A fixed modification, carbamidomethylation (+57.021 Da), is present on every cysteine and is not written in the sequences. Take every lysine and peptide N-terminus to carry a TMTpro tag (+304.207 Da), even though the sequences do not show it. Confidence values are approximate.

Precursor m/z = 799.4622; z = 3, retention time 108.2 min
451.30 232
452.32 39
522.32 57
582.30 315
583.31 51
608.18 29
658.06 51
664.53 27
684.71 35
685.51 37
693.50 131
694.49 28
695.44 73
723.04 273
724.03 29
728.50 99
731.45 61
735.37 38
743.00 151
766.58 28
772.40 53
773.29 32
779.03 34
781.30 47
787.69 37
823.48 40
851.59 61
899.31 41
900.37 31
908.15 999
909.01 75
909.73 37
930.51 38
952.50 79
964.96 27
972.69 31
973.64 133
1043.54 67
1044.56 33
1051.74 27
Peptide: EALIAQISTNVEQLMK 99%
Mods: only the fixed ones
Molecular formula: C93[13C]14H184N22[15N]4O32S
Theoretical neutral mass: 2395.3642 Da
Mass error: +0.2 ppm
Bonds covered: 8 of 15
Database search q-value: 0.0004
Protein: IQ calmodulin-binding motif-containing protein 1 (IQCB1, Q15051)
Residues whose order the peaks leave open: E1-I4, A5-Q6, S8-V11
Fragment ions:
y1	451.30
y1 isotope	452.32
y2	582.30
y3	695.44
b11²⁺	723.04
b4	731.45
y4	823.48
b14²⁺	908.15
b6	930.51
y5	952.50
b15²⁺	973.64
b7	1043.54
b7 isotope	1044.56

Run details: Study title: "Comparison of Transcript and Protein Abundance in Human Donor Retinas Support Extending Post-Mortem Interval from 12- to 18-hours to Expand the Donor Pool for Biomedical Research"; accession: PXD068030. In terms of species, the sample is from Homo sapiens. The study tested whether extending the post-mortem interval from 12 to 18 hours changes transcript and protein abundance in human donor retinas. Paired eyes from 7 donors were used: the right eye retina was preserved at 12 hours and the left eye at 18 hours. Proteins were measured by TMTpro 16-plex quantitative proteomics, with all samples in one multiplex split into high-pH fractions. Recorded for this sample: material: retina (macular punch inferior to fovea); mixed in multiplex: post-mortem interval 12 h and 18 h, 7 donors; fraction: high pH fraction 34% acetonitrile. Protein cleavage by trypsin. Instrument and fragmentation method: Orbitrap Eclipse, CID. Fragment m/z values are accurate only to about 0.5.